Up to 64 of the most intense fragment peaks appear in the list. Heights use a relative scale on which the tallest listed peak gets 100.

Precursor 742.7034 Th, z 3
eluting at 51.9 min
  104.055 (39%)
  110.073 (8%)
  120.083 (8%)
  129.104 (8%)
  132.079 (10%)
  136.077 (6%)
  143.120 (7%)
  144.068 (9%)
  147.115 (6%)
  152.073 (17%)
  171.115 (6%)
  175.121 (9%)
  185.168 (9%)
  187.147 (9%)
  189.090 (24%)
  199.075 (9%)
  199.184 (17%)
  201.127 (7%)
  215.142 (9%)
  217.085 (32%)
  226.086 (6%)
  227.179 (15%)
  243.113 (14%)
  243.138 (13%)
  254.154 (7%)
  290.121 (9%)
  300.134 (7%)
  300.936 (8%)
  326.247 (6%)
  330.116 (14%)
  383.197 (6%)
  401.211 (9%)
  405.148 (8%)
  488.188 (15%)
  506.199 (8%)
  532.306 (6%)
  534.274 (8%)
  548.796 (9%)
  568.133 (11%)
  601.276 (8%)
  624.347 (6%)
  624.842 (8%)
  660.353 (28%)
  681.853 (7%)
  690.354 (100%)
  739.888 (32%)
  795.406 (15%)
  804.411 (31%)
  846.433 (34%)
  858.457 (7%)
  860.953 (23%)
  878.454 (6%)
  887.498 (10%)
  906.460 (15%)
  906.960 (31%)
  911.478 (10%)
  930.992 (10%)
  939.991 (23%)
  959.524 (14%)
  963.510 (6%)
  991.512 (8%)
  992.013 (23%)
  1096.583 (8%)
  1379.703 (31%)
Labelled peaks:
175.12: y1 +R
660.35: y6
846.43: y7 +W
959.52: y8 +L
1096.58: y9 +H
548.80: y9++
1379.70: y12 +PAD
690.35: y12++
739.89: y13++ +V
804.41: y14++ +E
860.95: y15++ +I
911.48: y16++ +T
939.99: y17++ +G
217.09: b2 +DT
405.15: b4 +MG
506.20: b5 +T
795.41: y14-H2O++
930.99: y17-H2O++
199.08: b2-H2O
330.12: b3-H2O
488.19: b5-H2O
601.28: b6-H2O
189.09: a2
187.15: int TI-CO
215.14: int TI
243.14: int IE
290.12: int TMG
383.20: int VPAD
401.21: int GTIE
534.27: int PADHL
104.06: imm. M
110.07: imm. H
ID: DTMGTIEVPADHLWGAQTQR [near certain]
Modifications: none | Formula: C95H148N28O32S | Error: +15.6 ppm | Intensity explained: 65% | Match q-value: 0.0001 | Source protein: Fumarate hydratase class II (fumC, A0A2X0QJE4) | Observed mass: 2225.088 Da | Order taken from the database: D1-T2, P9-D11, G15-Q19

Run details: Experimental condition: material: bacterial cells; medium: meat simulation medium; time: exponential growth phase. Proteins were subjected to digestion with trypsin. The fragmentation method was HCD, and the measurements were made on Q Exactive HF-X.